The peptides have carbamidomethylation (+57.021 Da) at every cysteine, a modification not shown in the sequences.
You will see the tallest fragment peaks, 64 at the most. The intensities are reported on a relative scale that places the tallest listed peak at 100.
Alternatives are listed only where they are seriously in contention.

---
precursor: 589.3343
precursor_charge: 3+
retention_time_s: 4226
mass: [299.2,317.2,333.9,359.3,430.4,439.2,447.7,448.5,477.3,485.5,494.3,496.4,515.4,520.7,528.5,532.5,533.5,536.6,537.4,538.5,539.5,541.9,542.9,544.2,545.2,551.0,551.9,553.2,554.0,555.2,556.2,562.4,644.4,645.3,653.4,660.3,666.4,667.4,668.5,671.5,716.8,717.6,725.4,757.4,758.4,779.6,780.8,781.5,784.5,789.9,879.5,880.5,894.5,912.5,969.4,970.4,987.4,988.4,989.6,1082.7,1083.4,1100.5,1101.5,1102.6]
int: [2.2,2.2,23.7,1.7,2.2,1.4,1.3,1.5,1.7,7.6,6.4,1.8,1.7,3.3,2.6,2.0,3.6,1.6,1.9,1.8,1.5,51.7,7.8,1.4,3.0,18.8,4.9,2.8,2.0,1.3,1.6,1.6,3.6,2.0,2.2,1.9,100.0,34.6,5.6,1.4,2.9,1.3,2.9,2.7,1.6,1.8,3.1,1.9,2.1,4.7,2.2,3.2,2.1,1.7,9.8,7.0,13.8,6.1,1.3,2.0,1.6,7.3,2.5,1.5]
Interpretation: GMQLDVIETLPPIIAR
Posterior probability: 99%
PTMs: none
Molecular formula: C79H136N20O23S
Intensity explained: 73%
Backbone bonds with an ion: 7 of 15
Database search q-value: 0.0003
Species: Trypanosoma cruzi
Precursor neutral mass: 1764.981 Da
Peak labels: b3-H2O 299.2, b3 317.2, y6++ 333.9, b9++ 494.3, b10-H2O++ 541.9, b5 545.2, b10++ 551.0, b6 644.4, b6 isotope 645.3, y6 666.4, y6 isotope 667.4, y13++ 725.4, b7 757.4, b7 isotope 758.4, y8 880.5, b9-H2O 969.4, b9 987.4, b9 isotope 988.4, b10 1100.5, b10 isotope 1101.5

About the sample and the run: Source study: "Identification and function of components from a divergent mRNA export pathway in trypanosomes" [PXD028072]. Sample origin: Trypanosoma cruzi Dm28c. Recorded for this sample: strain: Dm28c; treatment: pull-down bait TcSub2. Digestion: trypsin. Spectra from LTQ Orbitrap XL ETD. Expect fragment mass errors of up to 0.5 m/z.